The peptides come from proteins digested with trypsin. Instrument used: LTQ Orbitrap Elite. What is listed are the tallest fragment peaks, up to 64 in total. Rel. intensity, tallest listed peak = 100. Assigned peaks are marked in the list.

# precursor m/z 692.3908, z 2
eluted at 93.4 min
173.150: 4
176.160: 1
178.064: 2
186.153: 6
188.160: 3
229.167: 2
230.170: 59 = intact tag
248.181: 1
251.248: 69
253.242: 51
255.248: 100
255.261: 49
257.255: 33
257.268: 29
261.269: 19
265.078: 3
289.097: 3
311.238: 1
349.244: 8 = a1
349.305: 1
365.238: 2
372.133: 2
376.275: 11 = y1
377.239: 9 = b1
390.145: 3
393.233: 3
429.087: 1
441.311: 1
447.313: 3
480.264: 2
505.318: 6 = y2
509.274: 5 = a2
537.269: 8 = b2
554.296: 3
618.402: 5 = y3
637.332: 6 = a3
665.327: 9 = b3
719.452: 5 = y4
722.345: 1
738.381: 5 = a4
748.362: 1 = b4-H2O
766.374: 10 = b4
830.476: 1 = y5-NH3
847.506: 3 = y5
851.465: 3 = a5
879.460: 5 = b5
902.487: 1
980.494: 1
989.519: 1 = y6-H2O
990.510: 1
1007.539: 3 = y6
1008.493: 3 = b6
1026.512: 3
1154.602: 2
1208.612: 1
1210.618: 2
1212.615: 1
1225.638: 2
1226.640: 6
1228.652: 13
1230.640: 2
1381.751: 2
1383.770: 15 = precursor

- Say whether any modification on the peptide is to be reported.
  Yes, the peptide carries a TMT 6/10/11-plex tag on the N-terminus, carbamidomethylation on C2 and a TMT 6/10/11-plex tag on K7.

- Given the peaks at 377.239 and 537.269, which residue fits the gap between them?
  The step is 160.030; cysteine (C) with carbamidomethylation has residue mass 160.031 and matches it.

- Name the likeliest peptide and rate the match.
  [+229.1629]-FC[+57.0215]QTLEK[+229.1629], probability 0.99

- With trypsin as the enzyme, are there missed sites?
  Missed sites: 0.

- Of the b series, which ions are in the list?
  b1, b2, b3, b4, b5 and b6.